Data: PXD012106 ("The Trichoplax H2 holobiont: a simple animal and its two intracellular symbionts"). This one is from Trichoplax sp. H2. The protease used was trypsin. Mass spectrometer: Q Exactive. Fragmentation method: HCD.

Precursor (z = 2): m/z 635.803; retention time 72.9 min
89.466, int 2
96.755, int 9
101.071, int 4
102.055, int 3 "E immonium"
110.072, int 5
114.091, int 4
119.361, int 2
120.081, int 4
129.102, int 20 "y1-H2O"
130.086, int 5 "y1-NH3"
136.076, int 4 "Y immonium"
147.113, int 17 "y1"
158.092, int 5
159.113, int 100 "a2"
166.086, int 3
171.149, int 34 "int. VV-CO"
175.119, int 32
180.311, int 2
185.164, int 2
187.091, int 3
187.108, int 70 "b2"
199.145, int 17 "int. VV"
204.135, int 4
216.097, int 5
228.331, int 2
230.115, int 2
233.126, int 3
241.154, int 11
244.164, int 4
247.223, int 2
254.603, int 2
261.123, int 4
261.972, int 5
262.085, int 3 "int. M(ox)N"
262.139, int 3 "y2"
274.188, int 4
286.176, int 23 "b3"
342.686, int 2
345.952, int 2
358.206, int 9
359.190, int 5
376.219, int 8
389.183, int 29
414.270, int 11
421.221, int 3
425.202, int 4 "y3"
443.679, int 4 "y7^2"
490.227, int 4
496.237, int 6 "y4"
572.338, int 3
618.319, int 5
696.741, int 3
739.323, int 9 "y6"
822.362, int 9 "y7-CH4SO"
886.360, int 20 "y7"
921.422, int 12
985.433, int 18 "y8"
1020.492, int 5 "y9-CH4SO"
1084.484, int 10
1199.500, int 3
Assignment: SVVVM(ox)NEAYDK
Posterior probability: 99%
Modifications: oxidation on M5
Molecular formula: C54H87N13O20S
Monoisotopic mass: 1269.5911 Da
Protein match: Proteasome subunit beta (TRIADDRAFT_50465, B3S239)
Order not fixed by the main ion series: S1-V2, N6-E7